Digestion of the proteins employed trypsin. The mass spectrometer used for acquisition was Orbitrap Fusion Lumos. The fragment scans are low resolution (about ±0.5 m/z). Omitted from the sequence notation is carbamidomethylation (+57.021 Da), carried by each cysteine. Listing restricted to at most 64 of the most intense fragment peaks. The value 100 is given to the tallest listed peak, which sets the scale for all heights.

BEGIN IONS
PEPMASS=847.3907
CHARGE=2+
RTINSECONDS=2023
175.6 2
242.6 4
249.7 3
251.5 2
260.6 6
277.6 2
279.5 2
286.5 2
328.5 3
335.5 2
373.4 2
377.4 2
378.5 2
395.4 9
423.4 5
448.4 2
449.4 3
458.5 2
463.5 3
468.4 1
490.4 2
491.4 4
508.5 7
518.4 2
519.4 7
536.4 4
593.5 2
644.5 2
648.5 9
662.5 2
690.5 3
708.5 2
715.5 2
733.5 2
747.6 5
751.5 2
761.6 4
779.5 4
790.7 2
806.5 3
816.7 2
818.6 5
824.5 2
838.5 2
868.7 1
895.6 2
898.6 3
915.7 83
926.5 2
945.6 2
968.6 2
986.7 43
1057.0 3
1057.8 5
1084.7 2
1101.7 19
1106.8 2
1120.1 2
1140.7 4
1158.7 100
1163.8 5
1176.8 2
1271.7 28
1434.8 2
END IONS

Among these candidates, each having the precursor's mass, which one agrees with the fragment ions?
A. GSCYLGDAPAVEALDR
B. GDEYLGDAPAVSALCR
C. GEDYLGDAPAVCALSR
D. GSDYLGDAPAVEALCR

Best fit: D
Matches (b and y ions) = 4 for A, 5 for B, 1 for C and 19 for D.

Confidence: 90%
Assigned peaks: 395.4 is a4, 423.4 is b4, 448.4 is y3, 449.4 is y8-18(2+), 458.5 is y8(2+), 508.5 is a5, 518.4 is b5-18, 519.4 is y4, 536.4 is b5, 648.5 is y5, 690.5 is b7-18, 708.5 is b7, 747.6 is y6, 761.6 is b8-18, 779.5 is b8, 818.6 is y7, 898.6 is y8-17, 915.7 is y8, 968.6 is y9-18, 986.7 is y9, 1101.7 is y10, 1140.7 is y11-18, 1158.7 is y11, 1271.7 is y12